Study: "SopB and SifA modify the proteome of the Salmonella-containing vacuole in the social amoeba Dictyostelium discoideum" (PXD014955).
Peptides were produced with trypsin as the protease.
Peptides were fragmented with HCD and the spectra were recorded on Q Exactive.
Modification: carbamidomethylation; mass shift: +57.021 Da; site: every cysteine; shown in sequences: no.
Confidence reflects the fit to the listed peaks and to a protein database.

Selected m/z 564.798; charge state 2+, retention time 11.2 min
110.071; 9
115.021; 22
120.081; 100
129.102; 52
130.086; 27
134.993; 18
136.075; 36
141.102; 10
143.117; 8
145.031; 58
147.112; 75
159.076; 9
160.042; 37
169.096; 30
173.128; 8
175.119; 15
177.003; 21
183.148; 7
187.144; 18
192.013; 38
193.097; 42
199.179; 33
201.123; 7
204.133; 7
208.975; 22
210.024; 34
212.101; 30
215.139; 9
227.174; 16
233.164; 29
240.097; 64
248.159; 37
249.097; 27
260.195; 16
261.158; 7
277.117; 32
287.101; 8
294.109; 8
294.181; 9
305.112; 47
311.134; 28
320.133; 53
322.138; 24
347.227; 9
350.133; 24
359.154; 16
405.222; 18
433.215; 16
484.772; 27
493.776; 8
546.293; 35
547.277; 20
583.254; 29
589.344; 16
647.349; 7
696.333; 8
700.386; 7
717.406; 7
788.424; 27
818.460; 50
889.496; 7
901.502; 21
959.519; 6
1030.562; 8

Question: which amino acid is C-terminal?
It is lysine (K).

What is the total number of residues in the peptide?
10 residues in total.

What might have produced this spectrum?
(+27.99)-NPATQELVTK
Posterior probability: 0.85
Other possibilities: other, 0.15

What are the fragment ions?
147.11 -> y1+, 240.10 -> b2+, 129.10 -> y1-H2O+, 818.46 -> y7+, 248.16 -> y2+, 212.10 -> a2+, 311.13 -> b3+, 130.09 -> y1-NH3+, 484.77 -> y9-H2O++, 359.15 -> TQE internal, 347.23 -> y3+, 294.11 -> b3-NH3+, 493.78 -> y9++, 889.50 -> y8+, 717.41 -> y6+, 700.39 -> y6-NH3+

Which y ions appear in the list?
y1, y2, y3, y6, y7, y8 and y9.